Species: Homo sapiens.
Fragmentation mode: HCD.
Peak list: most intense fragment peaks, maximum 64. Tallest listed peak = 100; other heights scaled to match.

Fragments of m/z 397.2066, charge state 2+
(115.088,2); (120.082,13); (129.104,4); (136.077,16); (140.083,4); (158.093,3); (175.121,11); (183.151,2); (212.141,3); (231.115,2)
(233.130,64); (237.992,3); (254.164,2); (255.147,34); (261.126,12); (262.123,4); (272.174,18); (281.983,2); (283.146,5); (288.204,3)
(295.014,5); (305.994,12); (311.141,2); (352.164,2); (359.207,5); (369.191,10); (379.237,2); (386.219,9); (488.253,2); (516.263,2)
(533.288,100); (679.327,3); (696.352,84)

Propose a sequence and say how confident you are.
PYFNPR
Reliability: 99%

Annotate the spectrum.
mz,ion
533.288,y4
696.352,y5
233.130,a2
255.147,y2-NH3
272.174,y2
136.077,immonium Y
120.082,immonium F
261.126,b2
175.121,y1
369.191,y3-NH3
386.219,y3
283.146,internal YF-CO
262.123,internal FN
679.327,y5-NH3
158.093,y1-NH3
516.263,y4-NH3
311.141,internal YF
254.164,y2-H2O